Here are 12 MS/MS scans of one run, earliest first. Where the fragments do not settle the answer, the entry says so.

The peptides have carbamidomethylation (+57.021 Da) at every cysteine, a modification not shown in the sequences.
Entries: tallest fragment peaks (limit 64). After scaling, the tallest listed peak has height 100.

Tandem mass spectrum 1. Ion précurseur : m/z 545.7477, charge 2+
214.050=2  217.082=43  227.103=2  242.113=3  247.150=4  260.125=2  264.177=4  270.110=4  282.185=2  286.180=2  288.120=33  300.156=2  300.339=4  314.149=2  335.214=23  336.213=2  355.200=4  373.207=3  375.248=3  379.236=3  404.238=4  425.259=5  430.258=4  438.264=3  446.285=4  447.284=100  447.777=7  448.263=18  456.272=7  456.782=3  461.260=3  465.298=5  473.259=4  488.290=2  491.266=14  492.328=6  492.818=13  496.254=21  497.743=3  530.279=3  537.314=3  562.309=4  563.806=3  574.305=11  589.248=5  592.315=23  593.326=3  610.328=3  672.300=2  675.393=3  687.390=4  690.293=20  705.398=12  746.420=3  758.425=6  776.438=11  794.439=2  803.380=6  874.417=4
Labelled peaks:
b2+: 217.082
a3+: 260.125
b3-H2O+: 270.110
int ALT: 286.180
b3+: 288.120
int DAL: 300.156
y3+: 335.214
int ALTS: 373.207
y4-H3PO4+: 404.238
y5-H3PO4+: 491.266
y5+: 589.248
y6-H3PO4+: 592.315
y6+: 690.293
y7-H3PO4+: 705.398
y8-H3PO4+: 776.438
y7+: 803.380
y8+: 874.417
Candidates, best first:
1) TDALTSS(+79.97)PGR(+6.02) (0.90)
2) TDALTS(+79.97)SPGR(+6.02) (0.10)
Mods: phosphorylation on S7 and a heavy SILAC label on R10
Organism: Homo sapiens

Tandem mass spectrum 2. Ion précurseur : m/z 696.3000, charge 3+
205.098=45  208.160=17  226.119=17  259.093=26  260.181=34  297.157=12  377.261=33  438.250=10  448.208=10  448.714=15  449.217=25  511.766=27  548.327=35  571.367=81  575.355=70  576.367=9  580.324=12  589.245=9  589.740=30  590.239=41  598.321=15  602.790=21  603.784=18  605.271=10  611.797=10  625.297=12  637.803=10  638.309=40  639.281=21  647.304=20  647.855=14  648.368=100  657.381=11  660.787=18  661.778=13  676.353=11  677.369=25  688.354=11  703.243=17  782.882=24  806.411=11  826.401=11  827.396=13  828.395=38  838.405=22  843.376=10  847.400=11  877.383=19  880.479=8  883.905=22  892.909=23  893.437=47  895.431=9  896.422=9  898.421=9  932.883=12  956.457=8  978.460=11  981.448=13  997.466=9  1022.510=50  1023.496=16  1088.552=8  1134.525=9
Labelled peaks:
b2+: 205.098
y3+: 377.261
y5+: 548.327
y12-H3PO4++: 676.353
y6+: 677.369
y7+: 806.411
y15-H3PO4++: 828.395
y15++: 877.383
y16-H3PO4++: 892.909
y8+: 893.437
Candidates, best first:
1) GFEGSCS(+79.97)QK(+4.03)ESEEGNPVR(+6.02) (0.65)
2) GFEGS(+79.97)CSQK(+4.03)ESEEGNPVR(+6.02) (0.10)
3) GFEGSCSQK(+4.03)ES(+79.97)EEGNPVR(+6.02) (0.10)
Organism: Homo sapiens

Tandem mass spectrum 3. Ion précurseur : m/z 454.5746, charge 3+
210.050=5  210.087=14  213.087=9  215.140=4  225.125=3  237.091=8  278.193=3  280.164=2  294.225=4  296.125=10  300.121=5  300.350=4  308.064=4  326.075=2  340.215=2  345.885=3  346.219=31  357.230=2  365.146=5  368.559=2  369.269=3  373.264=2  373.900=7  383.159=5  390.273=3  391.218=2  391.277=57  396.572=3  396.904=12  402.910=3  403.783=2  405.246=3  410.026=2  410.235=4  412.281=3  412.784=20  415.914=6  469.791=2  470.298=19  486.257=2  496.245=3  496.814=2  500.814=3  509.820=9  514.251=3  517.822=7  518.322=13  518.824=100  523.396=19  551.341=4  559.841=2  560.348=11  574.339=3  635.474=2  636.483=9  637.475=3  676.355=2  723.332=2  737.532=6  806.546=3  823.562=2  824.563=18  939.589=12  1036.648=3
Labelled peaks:
int PD: 213.087
int TL: 215.140
y2+: 294.225
int PDS: 300.121
b3-H2O+: 308.064
b3+: 326.075
y9+++: 346.219
y6++: 369.269
y3-H2O+: 373.264
y3+: 391.277
y7-H2O++: 403.783
y7++: 412.784
y8++: 470.298
y9-H2O++: 509.820
int PDSTL: 514.251
y9++: 518.824
y4+: 523.396
y10-H3PO4++: 560.348
y5+: 636.483
y6+: 737.532
y7-H2O+: 806.546
y7+: 824.563
y8+: 939.589
y9+: 1036.648
Candidates, best first:
1) GST(+79.97)PDSTLK(+4.03)PLR(+6.02) (0.85)
2) GS(+79.97)TPDSTLK(+4.03)PLR(+6.02) (0.15)
Mods: phosphorylation on T3, a SILAC label on K9 and a heavy SILAC label on R12
Organism: Homo sapiens

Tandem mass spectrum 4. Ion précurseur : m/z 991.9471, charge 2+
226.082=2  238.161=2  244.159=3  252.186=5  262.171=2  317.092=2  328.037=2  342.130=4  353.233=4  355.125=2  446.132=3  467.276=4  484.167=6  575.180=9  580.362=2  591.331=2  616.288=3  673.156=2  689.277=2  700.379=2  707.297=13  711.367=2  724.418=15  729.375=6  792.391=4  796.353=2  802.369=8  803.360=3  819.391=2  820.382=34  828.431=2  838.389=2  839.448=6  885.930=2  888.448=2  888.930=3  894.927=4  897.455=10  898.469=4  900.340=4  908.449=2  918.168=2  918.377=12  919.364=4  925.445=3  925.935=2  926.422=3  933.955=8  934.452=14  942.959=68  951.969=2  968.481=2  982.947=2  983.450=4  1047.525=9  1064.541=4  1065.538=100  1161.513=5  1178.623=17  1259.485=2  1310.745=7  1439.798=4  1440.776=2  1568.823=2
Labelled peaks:
int EK(+4.03)-H2O: 244.159
y2+: 252.186
int EK(+4.03): 262.171
b3-H3PO4+: 317.092
b2+: 328.037
int PED: 342.130
y3+: 353.233
b4-H3PO4+: 446.132
y4+: 467.276
b5-H3PO4+: 575.180
y5+: 580.362
b5+: 673.156
b6-H3PO4+: 707.297
y7+: 724.418
b7-H3PO4+: 820.382
y15++: 828.431
y8+: 839.448
b7-H2O+: 900.340
y16++: 908.449
precursor-H3PO4++: 942.959
y9+: 968.481
precursor-H2O++: 982.947
precursor-H2O++ isotope: 983.450
y10-H2O+: 1047.525
y10+: 1065.538
b10-H3PO4+: 1161.513
y11+: 1178.623
b10+: 1259.485
y12+: 1310.745
y13+: 1439.798
y14+: 1568.823
Candidates, best first:
1) S(+79.97)CSEEK(+4.03)IPEDGSLNTTK(+4.03) (0.99)
Mods: phosphorylation on S1, a SILAC label on K6 and a SILAC label on K17
Organism: Homo sapiens

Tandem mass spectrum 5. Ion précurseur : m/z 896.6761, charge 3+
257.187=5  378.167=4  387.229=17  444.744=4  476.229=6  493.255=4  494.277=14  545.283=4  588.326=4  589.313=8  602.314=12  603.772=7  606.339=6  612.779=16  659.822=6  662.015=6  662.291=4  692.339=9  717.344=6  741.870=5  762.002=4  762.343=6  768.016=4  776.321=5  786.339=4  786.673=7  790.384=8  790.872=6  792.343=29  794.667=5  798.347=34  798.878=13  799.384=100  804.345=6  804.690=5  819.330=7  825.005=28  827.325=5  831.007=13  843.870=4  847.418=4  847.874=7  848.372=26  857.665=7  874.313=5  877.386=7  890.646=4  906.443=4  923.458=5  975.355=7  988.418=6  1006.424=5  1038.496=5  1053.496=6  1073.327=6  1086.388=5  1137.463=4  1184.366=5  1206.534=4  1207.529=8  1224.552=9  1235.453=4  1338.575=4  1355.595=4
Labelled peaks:
b4-NH3+: 476.229
b4+: 493.255
b5-H2O+: 588.326
b5-NH3+: 589.313
b11-H2O++: 603.772
b5+: 606.339
b11++: 612.779
y7-H3PO4+: 874.313
b8-NH3+: 906.443
b8+: 923.458
y8-H3PO4+: 975.355
y8+: 1073.327
y9-H2O+: 1184.366
b11-H2O+: 1206.534
b11-NH3+: 1207.529
b11+: 1224.552
y10-H3PO4+: 1235.453
b12-NH3+: 1338.575
b12+: 1355.595
Candidates, best first:
1) QQHVISTEEGDMMETNS(+79.97)T(+79.97)DDEK(+4.03) (0.80)
2) QQHVISTEEGDMMET(+79.97)NS(+79.97)TDDEK(+4.03) (0.05)
Organism: Homo sapiens

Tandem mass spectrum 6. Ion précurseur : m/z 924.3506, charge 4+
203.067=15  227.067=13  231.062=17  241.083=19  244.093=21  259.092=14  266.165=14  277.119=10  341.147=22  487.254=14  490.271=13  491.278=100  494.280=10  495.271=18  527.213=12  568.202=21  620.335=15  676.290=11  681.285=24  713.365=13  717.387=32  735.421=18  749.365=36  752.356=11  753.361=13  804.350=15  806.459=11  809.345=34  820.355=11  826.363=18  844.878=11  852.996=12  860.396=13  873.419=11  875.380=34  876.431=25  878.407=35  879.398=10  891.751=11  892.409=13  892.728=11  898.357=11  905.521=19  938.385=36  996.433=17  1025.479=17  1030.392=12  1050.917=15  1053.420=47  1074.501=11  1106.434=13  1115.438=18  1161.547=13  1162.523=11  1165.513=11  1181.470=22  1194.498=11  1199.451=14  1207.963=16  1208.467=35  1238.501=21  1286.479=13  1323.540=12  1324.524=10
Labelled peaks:
a2+: 203.067
b2+: 231.062
int EE-H2O: 241.083
int DQ: 244.093
int EE: 259.092
y2+: 266.165
int FE: 277.119
b6++: 341.147
y5+: 491.278
b9++: 527.213
b5+: 568.202
b6+: 681.285
y7+: 749.365
b7+: 809.345
y8-H2O+: 860.396
y8+: 878.407
b8+: 938.385
y9+: 1025.479
y18-H3PO4++: 1050.917
b9+: 1053.420
y19-H3PO4++: 1115.438
b10+: 1181.470
y21-H3PO4++: 1208.467
b11+: 1238.501
b22-H3PO4++: 1286.479
Candidates, best first:
1) DDEAHLQEDQGEEECFHDCS(+79.97)ASFEEEPGADK(+4.03) (0.70)
2) DDEAHLQEDQGEEECFHDCSAS(+79.97)FEEEPGADK(+4.03) (0.30)
Organism: Homo sapiens

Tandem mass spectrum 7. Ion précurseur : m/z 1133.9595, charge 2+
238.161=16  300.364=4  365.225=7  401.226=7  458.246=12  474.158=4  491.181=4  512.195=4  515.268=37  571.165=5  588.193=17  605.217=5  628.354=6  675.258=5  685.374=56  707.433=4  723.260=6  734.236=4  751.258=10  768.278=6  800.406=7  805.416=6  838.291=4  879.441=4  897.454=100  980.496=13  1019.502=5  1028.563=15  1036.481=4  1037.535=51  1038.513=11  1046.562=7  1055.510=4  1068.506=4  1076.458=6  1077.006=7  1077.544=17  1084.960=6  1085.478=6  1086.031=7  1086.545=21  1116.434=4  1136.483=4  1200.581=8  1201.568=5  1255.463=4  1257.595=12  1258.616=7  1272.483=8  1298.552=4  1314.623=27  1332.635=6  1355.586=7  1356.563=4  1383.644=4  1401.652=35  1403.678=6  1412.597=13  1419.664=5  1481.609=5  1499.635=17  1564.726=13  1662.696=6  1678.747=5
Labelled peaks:
y2+: 238.161
y3+: 401.226
y4+: 458.246
b5+: 491.181
y5+: 515.268
b6-NH3+: 588.193
b6+: 605.217
y6+: 628.354
y7+: 685.374
b7-NH3+: 751.258
b7+: 768.278
y8+: 800.406
b8-NH3+: 838.291
y9-H2O+: 879.441
y9+: 897.454
y10-H3PO4+: 980.496
precursor-H3PO4++: 1084.960
y12-H3PO4+: 1200.581
y13-H3PO4+: 1257.595
b13-H3PO4+: 1272.483
y12+: 1298.552
y14-H3PO4+: 1314.623
y13+: 1355.586
y15-H3PO4+: 1401.652
y14+: 1412.597
y15-H2O+: 1481.609
y15+: 1499.635
y16-H3PO4+: 1564.726
y16+: 1662.696
y17-H3PO4+: 1678.747
Candidates, best first:
1) MGMGNNYSGGYGT(+79.97)PDGLGGYGR(+6.02) (0.99)
Mods: phosphorylation on T13 and a heavy SILAC label on R22
Organism: Homo sapiens

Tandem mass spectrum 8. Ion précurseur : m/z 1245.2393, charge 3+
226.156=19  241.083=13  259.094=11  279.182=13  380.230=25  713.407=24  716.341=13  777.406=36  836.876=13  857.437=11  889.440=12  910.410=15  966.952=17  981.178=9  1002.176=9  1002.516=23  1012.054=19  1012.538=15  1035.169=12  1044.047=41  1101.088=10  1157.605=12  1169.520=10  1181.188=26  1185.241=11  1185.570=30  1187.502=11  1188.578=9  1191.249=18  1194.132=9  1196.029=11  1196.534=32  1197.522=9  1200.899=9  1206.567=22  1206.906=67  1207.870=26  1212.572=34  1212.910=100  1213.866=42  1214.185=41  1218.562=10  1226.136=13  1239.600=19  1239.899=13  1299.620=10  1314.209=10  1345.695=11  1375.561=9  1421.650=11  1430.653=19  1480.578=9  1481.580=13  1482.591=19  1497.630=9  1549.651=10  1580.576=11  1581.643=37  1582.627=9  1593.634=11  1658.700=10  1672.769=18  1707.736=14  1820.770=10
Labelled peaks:
b2-H2O+: 241.083
b2+: 259.094
y7-CH4SO+: 713.407
y7+: 777.406
y15++: 889.440
y18-CH4SO++: 1012.054
y18++: 1044.047
y20++: 1157.605
precursor-H3PO4+++: 1212.572
precursor-H3PO4+++ isotope: 1212.910
y21++: 1226.136
y11+: 1299.620
y24-H3PO4++: 1345.695
b24++: 1421.650
b14-H3PO4+: 1549.651
Candidates, best first:
1) EEEEDGQEGS(+79.97)IHNLPLVTSQR(+6.02)PFYDGPM(+15.99)PTPR(+6.02) (0.90)
Mods: phosphorylation on S10, a heavy SILAC label on R21, oxidation on M28 and a heavy SILAC label on R32
Organism: Homo sapiens

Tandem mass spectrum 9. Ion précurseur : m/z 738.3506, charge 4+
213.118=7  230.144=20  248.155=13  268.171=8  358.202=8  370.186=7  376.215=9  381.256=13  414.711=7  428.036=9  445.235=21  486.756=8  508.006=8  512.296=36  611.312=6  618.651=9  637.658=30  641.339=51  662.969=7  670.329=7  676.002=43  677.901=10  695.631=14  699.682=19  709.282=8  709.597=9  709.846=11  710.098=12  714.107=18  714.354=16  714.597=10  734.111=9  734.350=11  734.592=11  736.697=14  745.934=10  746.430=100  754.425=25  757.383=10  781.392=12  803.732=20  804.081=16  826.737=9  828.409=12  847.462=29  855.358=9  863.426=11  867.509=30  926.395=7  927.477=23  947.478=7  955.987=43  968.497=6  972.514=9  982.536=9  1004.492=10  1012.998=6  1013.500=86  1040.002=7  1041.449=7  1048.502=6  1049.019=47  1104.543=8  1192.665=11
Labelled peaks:
b2-H2O+: 230.144
b2+: 248.155
y2+: 268.171
b3-H2O+: 358.202
b3+: 376.215
y3+: 381.256
b8-H3PO4++: 414.711
b4-H3PO4+: 445.235
y4+: 512.296
y15+++: 618.651
y16+++: 637.658
y5+: 641.339
y11++: 677.901
b6-H2O+: 709.282
y24++++: 709.597
y24++++ isotope: 709.846
y24++++ 2nd isotope: 710.098
y12++: 746.430
y6+: 754.425
b7-H3PO4+: 757.383
b8-H3PO4+: 828.409
y14++: 847.462
b7+: 855.358
y7+: 867.509
b8+: 926.395
y15++: 927.477
y16-NH3++: 947.478
y16++: 955.987
y8+: 982.536
y17-NH3++: 1004.492
y10+: 1192.665
Candidates, best first:
1) DK(+4.03)QS(+79.97)PSQANGCSDHR(+6.02)PIDILEMLSR(+6.02) (0.95)
Mods: a SILAC label on K2, phosphorylation on S4, a heavy SILAC label on R15 and a heavy SILAC label on R25
Organism: Homo sapiens

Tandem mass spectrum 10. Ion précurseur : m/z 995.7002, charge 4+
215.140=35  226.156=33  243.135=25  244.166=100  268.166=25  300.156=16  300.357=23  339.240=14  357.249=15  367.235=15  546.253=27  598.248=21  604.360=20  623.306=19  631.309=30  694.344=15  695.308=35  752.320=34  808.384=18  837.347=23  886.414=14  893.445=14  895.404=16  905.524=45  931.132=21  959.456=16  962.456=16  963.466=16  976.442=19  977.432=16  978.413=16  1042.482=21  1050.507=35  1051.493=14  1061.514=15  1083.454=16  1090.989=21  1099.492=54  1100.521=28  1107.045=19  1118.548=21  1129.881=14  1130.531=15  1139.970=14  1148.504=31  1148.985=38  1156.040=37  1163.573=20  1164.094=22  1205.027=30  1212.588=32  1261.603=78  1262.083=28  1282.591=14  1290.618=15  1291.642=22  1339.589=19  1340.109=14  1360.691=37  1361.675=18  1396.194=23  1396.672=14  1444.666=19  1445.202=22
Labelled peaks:
a2+: 215.140
y2-H2O+: 226.156
b2+: 243.135
y2+: 244.166
int PLG: 268.166
b3+: 300.156
y3-H2O+: 339.240
y3+: 357.249
int PLGV: 367.235
int PEANAD: 598.248
b6+: 623.306
b7+: 694.344
b8+: 808.384
y8+: 905.524
b10-H2O+: 976.442
b10-NH3+: 977.432
y20-H3PO4++: 1205.027
b13+: 1261.603
b14+: 1360.691
y25-H3PO4++: 1444.666
Candidates, best first:
1) LEGPPEANADPLGVLINS(+79.97)DS(+79.97)ES(+79.97)DKEEKPQHSVIPK (0.70)

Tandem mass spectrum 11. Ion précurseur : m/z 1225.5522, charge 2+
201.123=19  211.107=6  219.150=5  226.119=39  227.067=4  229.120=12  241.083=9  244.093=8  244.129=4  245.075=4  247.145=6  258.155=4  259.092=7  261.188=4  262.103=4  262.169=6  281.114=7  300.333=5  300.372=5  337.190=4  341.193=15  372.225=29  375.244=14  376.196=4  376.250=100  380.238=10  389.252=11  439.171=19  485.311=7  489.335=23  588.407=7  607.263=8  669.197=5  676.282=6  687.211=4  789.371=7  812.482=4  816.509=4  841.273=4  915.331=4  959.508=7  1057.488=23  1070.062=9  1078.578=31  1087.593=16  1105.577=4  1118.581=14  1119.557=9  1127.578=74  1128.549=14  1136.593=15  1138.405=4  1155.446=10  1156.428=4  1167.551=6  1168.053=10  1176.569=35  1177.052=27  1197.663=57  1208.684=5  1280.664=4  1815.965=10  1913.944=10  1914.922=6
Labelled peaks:
b2+: 258.155
b3-H3PO4+: 341.193
y3-NH3+: 372.225
y3+: 389.252
b3+: 439.171
b5+: 607.263
b6-H3PO4+: 676.282
b7-H3PO4+: 789.371
precursor-H3PO4++: 1176.569
y11+: 1197.663
y18-H3PO4+: 1913.944
Candidates, best first:
1) TRT(+79.97)PAS(+79.97)INAT(+79.97)PANINLADLTR (0.85)
2) T(+79.97)RTPAS(+79.97)INAT(+79.97)PANINLADLTR (0.05)
Mods: phosphorylation on T3, phosphorylation on S6 and phosphorylation on T10
Organism: Homo sapiens

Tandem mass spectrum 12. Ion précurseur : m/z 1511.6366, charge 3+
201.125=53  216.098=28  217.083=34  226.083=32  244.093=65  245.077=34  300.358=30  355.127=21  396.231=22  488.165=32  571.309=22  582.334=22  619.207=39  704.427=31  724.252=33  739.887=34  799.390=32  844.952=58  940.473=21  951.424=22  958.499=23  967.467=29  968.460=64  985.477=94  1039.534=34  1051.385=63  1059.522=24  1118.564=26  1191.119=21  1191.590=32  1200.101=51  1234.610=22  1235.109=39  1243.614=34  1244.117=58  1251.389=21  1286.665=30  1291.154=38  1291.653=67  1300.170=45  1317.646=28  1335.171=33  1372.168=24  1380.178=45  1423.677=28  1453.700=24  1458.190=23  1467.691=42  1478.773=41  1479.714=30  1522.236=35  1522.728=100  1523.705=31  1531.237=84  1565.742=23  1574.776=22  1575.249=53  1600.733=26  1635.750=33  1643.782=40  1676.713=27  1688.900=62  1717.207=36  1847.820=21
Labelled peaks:
b2+: 201.125
int SQ: 216.098
y2-H2O+: 217.083
int EN-H2O: 226.083
int EN: 244.093
int DE: 245.077
int DENE: 488.165
b5+: 571.309
int PPHR(+6.02)PI: 704.427
y6+: 724.252
b12++: 739.887
b7+: 799.390
b14++: 844.952
b8-H2O+: 967.467
b8-NH3+: 968.460
b8+: 985.477
b17++: 1039.534
y9+: 1051.385
b18-NH3++: 1059.522
b19++: 1118.564
b20-NH3++: 1191.590
b20++: 1200.101
b21-H2O++: 1234.610
b21-NH3++: 1235.109
b21++: 1243.614
b21++ isotope: 1244.117
b22-H2O++: 1291.154
b22-NH3++: 1291.653
b22++: 1300.170
b23++: 1380.178
b24++: 1423.677
b25-H2O++: 1458.190
b12+: 1478.773
b26-H2O++: 1522.236
b26-NH3++: 1522.728
b26++: 1531.237
b27-H3PO4++: 1565.742
b14+: 1688.900
Candidates, best first:
1) SLLQENNWPPHR(+6.02)PIPEYGTYSLCSSQS(+79.97)SS(+79.97)PTEMDENES (0.30)
2) SLLQENNWPPHR(+6.02)PIPEYGTYSLCSS(+79.97)QSSS(+79.97)PTEMDENES (0.15)
3) SLLQENNWPPHR(+6.02)PIPEYGTYSLCS(+79.97)SQSSS(+79.97)PTEMDENES (0.10)
4) SLLQENNWPPHR(+6.02)PIPEYGTYS(+79.97)LCSSQSSS(+79.97)PTEMDENES (0.05)

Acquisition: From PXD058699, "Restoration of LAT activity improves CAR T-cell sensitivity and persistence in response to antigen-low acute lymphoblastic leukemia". Species sampled: Homo sapiens. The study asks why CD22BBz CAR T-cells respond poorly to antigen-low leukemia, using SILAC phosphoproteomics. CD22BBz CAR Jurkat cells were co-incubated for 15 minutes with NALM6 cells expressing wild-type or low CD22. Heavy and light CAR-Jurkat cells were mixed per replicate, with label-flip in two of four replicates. Proteolytic enzyme: trypsin. For these measurements the instrument was Q Exactive HF-X and fragmentation was done by HCD.